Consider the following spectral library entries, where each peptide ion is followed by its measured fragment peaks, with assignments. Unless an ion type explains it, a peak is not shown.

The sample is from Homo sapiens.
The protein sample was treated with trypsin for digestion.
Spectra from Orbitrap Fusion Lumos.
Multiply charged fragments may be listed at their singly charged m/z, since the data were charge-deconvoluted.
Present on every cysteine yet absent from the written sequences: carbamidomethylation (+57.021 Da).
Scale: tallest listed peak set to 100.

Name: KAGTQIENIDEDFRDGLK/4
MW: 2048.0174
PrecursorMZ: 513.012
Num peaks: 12
200.139 19 b2
486.267 70 b5
599.351 33 b6
735.415 26 y6
824.429 49 b8-H2O
850.440 15 y7
979.478 18 y8
1094.509 100 y9
1207.594 51 y10
1321.630 97 y11
1432.660 75 y12-H2O
1450.678 76 y12
Reliability: 99%

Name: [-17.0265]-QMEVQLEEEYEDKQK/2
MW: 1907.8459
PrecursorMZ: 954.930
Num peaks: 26
129.102 2 y1-H2O
136.075 1 immonium Y
147.113 1 y1
228.134 5 int(VQ)
243.079 3 b2
258.145 3 y2-NH3
372.121 29 b3
403.266 6 y3
443.195 16 a4
471.190 30 b4
518.295 8 y4
599.249 8 b5
647.334 3 y5
710.829 2 y11-H2O^2
711.324 3 y11-NH3^2
712.333 8 b6
810.397 5 y6
939.442 6 y7
1050.469 1 y8-H2O
1068.483 20 y8
1179.513 9 y9-H2O
1197.528 44 y9
1310.608 45 y10
1421.645 16 y11-NH3
1438.667 17 y11
1908.847 100 parent
Reliability: 99%

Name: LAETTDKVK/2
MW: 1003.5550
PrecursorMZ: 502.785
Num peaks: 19
129.102 15 y1-H2O
130.086 6 y1-NH3
147.113 12 y1
157.134 42 a2
173.092 4 int(AE-CO)
185.129 39 b2
201.087 6 int(AE)
244.129 4 int(DK)
314.170 6 b3
346.204 3 y6^2
374.276 11 y3
489.303 5 y4
590.351 15 y5
691.398 46 y6
802.430 42 y7-H2O
820.441 100 y7
858.458 5 b8
873.468 12 y8-H2O
891.478 88 y8
Reliability: 99%

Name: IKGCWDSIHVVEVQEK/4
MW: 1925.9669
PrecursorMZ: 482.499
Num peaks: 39
110.071 14 immonium H
129.102 32 y1-H2O
130.086 3 y1-NH3
147.113 8 y1
159.092 13 immonium W
173.129 2 int(SI-CO)
201.123 3 int(SI)
218.059 5 int(GC)
237.134 3 int(HV)
242.186 3 b2
258.145 4 y2-H2O
276.155 5 y2
338.182 7 int(SIH)
380.676 3 b6^2
386.203 6 y3-H2O
387.187 7 y3-NH3
404.213 6 y3
437.250 3 int(SIHV)
453.210 6 int(DSIH)
503.283 12 y4
532.234 5 int(KGCW)
598.796 5 b10^2
632.326 25 y5
731.393 45 y6
830.462 34 y7
847.379 11 b7
960.456 6 b8
967.521 50 y8
1080.605 3 y9
1097.520 16 b9
1167.637 28 y10
1282.663 56 y11
1295.657 5 b11
1424.701 11 b12
1451.722 3 y12-NH3
1468.744 15 y12
1685.795 7 y14
1795.871 37 y15-H2O
1813.889 100 y15
Reliability: 99%

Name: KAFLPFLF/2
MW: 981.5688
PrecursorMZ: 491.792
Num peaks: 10
120.081 59 immonium F
148.076 47 y1-H2O
166.086 61 y1
245.128 8 int(PF)
279.172 13 y2
358.211 12 int(FLP)
460.292 40 b4
557.341 10 b5
704.415 100 b6
817.496 28 b7
Reliability: 95%